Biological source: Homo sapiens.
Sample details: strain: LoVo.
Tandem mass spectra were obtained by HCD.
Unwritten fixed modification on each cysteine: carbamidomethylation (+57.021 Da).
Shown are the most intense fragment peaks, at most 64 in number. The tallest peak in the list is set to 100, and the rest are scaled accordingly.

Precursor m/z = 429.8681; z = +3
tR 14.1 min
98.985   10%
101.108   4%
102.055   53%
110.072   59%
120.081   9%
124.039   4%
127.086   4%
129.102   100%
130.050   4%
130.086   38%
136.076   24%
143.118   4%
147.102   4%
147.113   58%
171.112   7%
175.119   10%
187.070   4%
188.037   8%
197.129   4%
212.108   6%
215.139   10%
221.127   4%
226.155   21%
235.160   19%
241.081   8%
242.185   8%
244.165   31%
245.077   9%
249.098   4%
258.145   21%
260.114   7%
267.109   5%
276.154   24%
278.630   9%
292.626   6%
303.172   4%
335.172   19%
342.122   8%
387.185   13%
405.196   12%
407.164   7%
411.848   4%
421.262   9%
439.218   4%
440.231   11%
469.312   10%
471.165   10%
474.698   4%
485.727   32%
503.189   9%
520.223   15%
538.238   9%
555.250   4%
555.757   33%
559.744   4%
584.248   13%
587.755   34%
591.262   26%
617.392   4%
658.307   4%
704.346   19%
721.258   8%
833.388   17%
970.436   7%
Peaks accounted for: y1 147.113, y2 276.154, y3 405.196, y4 520.223, y5 591.262, y6 704.346, y7 833.388, y8 970.436, y8++ 485.727, y10++ 587.755, b2 171.112, b5 584.248, b5++ 292.626, y1-H2O 129.102, y1-NH3 130.086, y2-H2O 258.145, y3-H2O 387.185, y4-NH3 503.189, y10-CH4SO++ 555.757, a2 143.118, int. AD 187.070, int. DE 245.077, int. HE-H2O 249.098, int. HE 267.109, int. GM[Oxidation]H 342.122, int. GM[Oxidation]HE 471.165, imm. K 101.108, imm. E 102.055, imm. H 110.072
ID: LGM[Oxidation]HEIADEEK
P(correct): 0.99
Modifications: oxidation on M3 | Formula: C53H86N14O21S | Calculated monoisotopic mass: 1286.5813 Da | Explained intensity: 68% | Source protein: Proteasome adapter and scaffold protein ECM29 (ECPAS, Q5VYK3) | Residues: 1487-1497 | Species: Homo sapiens | Neutral mass: 1286.582 Da